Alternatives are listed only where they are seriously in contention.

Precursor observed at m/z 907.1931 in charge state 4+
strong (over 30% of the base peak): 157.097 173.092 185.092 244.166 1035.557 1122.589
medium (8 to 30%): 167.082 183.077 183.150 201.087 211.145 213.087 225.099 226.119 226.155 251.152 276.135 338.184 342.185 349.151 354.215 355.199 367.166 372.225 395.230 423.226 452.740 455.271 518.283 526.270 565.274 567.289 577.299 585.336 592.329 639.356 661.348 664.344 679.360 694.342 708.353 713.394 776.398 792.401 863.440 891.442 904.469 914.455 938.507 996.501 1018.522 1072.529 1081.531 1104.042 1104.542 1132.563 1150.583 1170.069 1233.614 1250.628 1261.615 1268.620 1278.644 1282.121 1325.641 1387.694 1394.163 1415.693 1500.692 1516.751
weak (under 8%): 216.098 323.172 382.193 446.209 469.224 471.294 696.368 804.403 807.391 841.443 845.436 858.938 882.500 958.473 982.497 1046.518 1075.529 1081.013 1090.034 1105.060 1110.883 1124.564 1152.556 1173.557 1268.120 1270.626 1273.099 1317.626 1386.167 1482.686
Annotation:
244.166 → y2 +PK
372.225 → y3 +Q
471.294 → y4 +V
585.336 → y5 +N
713.394 → y6 +Q
938.507 → y8 +PQ
1035.557 → y9 +P
518.283 → y9++
1150.583 → y10 +S(+27.99)
1278.644 → y11 +Q
1415.693 → y12 +H
708.353 → y12++
1516.751 → y13 +T
858.938 → y15++ +SL
996.501 → y17++ +FQ
1104.042 → y19++ +SQ
1282.121 → y22++ +PQM
1325.641 → y23++ +S
1394.163 → y24++ +H
201.087 → b2 +EA
226.155 → y2-H2O
354.215 → y3-H2O
355.199 → y3-NH3
696.368 → y6-NH3
567.289 → y10-NH3++
1261.615 → y11-NH3
914.455 → y16-NH3++
183.077 → b2-H2O
577.299 → b6-H2O
958.473 → b9-H2O
1270.626 → b12-H2O
173.092 → a2
157.097 → int. PS-CO
167.082 → int. PS-H2O
183.150 → int. PL-CO
185.092 → int. PS
211.145 → int. PL
213.087 → int. S(+27.99)P
216.098 → int. SQ
225.099 → int. HS
226.119 → int. PQ
251.152 → int. IH
276.135 → int. QF
323.172 → int. PPQ
338.184 → int. IHS
342.185 → int. PLM
382.193 → int. MIH
395.230 → int. PSPL
455.271 → int. PLMI
469.224 → int. MIHS
526.270 → int. PSPLM
565.274 → int. PPQQN
592.329 → int. PLMIH
639.356 → int. PSPLMI
664.344 → int. PPQQNV
679.360 → int. PLMIHS
Match: EAPSPLMIHSPQMSQFQSLTHQS(+27.99)PPQQNVQPK
Confidence in the match: probable, 90%
Other candidates: none
Modifications: formylation on S23 | Precursor error: -0.6 ppm | Bonds covered: 18 of 31 | Protein's organism: Homo sapiens | Residues whose order the peaks leave open: E1-A2, P3-I8, P11-M13, S14-Q15, F16-Q17, S18-L19, P25-Q26, P31-K32

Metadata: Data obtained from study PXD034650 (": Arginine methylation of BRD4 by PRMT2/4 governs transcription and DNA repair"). The sample analysed here came from Homo sapiens. Sample conditions: strain: HEK293T; material: Myc-BRD4 immunoprecipitate gel band; genotype: overexpression of Myc-BRD4. Proteolysis was carried out with trypsin. The measurements used Orbitrap Fusion Lumos as the mass spectrometer and HCD for fragmentation.